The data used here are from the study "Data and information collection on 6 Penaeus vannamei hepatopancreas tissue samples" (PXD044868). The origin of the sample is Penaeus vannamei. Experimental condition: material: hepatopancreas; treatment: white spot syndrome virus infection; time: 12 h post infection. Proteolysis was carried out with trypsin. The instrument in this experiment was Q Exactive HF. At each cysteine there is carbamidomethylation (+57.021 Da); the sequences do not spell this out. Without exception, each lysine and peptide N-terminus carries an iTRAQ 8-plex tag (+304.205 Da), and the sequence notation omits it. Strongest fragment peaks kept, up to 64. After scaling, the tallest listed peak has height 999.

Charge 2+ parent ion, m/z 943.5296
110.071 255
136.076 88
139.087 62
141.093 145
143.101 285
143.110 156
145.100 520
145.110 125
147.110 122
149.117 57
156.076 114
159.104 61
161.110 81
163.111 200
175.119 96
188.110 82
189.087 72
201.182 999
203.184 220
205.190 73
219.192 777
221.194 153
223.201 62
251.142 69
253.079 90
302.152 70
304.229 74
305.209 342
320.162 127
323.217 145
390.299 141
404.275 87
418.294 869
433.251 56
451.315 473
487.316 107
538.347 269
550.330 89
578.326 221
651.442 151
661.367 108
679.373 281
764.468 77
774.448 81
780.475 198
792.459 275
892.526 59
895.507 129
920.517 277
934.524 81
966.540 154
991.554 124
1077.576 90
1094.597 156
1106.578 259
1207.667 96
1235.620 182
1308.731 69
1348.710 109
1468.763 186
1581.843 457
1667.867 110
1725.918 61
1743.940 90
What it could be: {"LCTIQADELSK": "99%"}
Elemental formula: C67[13C]14H140N20[15N]2O26S
Calculated mass: 1885.0440 Da
Bonds covered: 10 of 10
Neutral mass: 1885.045 Da
Order not shown by the fragments: none
Ions assigned:
110.071 255 none
136.076 88 none
139.087 62 none
141.093 145 none
143.101 285 none
143.110 156 none
145.100 520 none
145.110 125 none
147.110 122 none
149.117 57 none
156.076 114 none
159.104 61 none
161.110 81 none
163.111 200 none
175.119 96 none
188.110 82 none
189.087 72 none
201.182 999 none
203.184 220 none
205.190 73 none
219.192 777 none
221.194 153 none
223.201 62 none
251.142 69 none
253.079 90 none
302.152 70 none
304.229 74 none
305.209 342 none
320.162 127 none
323.217 145 none
390.299 141 a1+
404.275 87 none
418.294 869 b1+
433.251 56 none
451.315 473 y1+
487.316 107 none
538.347 269 y2+
550.330 89 a2+
578.326 221 b2+
651.442 151 none
661.367 108 b3-H2O+
679.373 281 b3+
764.468 77 a4+
774.448 81 b4-H2O+
780.475 198 y4+
792.459 275 b4+
892.526 59 a5+
895.507 129 y5+
920.517 277 b5+
934.524 81 precursor-H2O++
966.540 154 y6+
991.554 124 b6+
1077.576 90 y7-NH3+
1094.597 156 y7+
1106.578 259 b7+
1207.667 96 none
1235.620 182 b8+
1308.731 69 y9+
1348.710 109 b9+
1468.763 186 y10+
1581.843 457 none
1667.867 110 none
1725.918 61 none
1743.940 90 none